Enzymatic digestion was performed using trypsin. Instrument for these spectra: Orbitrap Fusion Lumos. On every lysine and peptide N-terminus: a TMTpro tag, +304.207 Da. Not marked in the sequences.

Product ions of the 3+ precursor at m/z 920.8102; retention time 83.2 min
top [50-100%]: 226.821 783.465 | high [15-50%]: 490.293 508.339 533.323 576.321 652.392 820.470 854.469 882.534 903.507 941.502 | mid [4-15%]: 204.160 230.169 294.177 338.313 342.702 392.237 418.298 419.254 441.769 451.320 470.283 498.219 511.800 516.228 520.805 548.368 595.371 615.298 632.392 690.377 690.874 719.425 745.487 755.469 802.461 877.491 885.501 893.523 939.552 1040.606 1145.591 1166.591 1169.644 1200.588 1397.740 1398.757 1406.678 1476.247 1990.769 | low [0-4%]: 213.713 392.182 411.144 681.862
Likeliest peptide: NAPPVVGTELDYMQSAMGSGK
Confidence: 99%
PTMs: only the fixed ones
Chemical formula: C107[13C]14H196N26[15N]4O38S2
Calculated monoisotopic mass: 2759.4119 Da
Bond coverage: 13 of 20
Order not fixed by the main ion series: P3-V5, L10-Q14, A16-M17
Fragment ions: y1 +K (451.320), y2 +G (508.339), y3 +S (595.371), y4 +G (652.392), y6 +AM (854.469), y7 +S (941.502), b1 +N (419.254), b2 +A (490.293), b5 +PPV (783.465), b6 +V (882.534), b7 +G (939.552), b8 +T (1040.606), b9 +E (1169.644), a5 (755.469), internal-LDY (392.182)